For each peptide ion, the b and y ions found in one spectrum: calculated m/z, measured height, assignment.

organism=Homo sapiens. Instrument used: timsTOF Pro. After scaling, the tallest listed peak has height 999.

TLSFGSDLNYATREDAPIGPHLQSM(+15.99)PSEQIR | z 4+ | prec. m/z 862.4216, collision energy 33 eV
302.171 999 b_3
506.261 781 b_5
593.293 663 b_6
708.320 702 b_7
778.373 514 b_14^2
853.438 791 y_15^2
935.447 376 b_9
1091.515 583 y_9

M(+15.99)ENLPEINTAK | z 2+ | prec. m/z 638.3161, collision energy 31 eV
277.085 999 b_2
391.128 296 b_3
433.241 375 y_4
504.212 407 b_4
772.420 601 y_7
885.504 287 y_8
999.547 208 y_9
1128.589 42 y_10
1129.519 60 b_10

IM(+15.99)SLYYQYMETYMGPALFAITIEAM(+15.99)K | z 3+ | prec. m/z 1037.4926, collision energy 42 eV
494.228 546 y_4
520.278 784 y_9^2
660.865 553 y_12^2
708.360 338 y_6
754.896 999 y_14^2
892.481 738 y_8
1039.549 361 y_9
1377.745 500 y_13

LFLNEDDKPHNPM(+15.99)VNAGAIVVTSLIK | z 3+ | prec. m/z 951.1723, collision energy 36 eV
261.160 999 b_2
561.361 905 y_5
660.429 375 y_6
662.320 437 b_11^2
732.356 874 b_6
759.497 609 y_7
764.942 882 y_15^2
847.383 500 b_7
890.920 351 b_15^2
926.438 624 b_16^2
939.019 671 y_18^2
943.619 484 y_9
990.468 788 b_18^2
1000.640 468 y_10
1146.078 640 b_21^2
1239.636 640 y_23^2
1296.178 687 y_24^2
1296.660 460 b_24^2

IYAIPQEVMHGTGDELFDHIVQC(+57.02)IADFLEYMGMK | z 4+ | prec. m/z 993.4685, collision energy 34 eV
348.192 304 b_3
461.276 999 b_4
629.279 659 y_5
699.348 345 b_13^2
758.321 527 y_6
1018.474 245 y_8
1035.478 468 y_17^2
1133.501 281 y_9
1183.578 413 b_21^2
1247.607 359 b_22^2